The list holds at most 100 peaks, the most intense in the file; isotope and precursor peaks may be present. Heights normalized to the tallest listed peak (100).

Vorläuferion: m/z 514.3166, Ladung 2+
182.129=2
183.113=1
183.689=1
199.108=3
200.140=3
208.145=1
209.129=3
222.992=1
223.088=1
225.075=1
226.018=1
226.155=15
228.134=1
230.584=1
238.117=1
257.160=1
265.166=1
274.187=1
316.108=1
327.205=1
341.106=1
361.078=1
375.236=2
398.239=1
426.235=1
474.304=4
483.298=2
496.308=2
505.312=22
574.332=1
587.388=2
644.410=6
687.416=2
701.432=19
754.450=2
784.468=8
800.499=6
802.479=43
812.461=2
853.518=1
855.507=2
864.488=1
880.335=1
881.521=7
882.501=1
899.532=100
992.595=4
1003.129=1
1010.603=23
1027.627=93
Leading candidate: KPTGGIVTVR
Assignment confidence: very high, 99%
Close rivals: n/a
Modified residues: none
Error: +0.1 ppm
Explained intensity: 84%
Backbone bonds with an ion: 9 of 9
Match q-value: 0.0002
Residues the ladder does not order: none
Assigned peaks: 899.532 y9 | 1027.627 p | 802.479 y8 | 505.312 p-H2O++ | 701.432 y7 | 226.155 b2 | 784.468 y8-H2O | 881.521 y9-H2O | 644.410 y6 | 474.304 y4 | 209.129 b2-NH3 | 199.108 int PT | 375.236 y3 | 587.388 y5 | 754.450 b8 | 853.518 b9 | 882.501 y9-NH3 | 228.134 int GGI | 426.235 int PTGGI | 257.160 y2-NH3 | 208.145 b2-H2O | 274.187 y2 | 327.205 b3

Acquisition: Species of origin: Saccharomyces cerevisiae. Sample conditions: material: affinity pull-down eluate. Protease for the digest: trypsin. These spectra were measured on Orbitrap Fusion Lumos. Note that fragments of known charge are reported as if singly charged.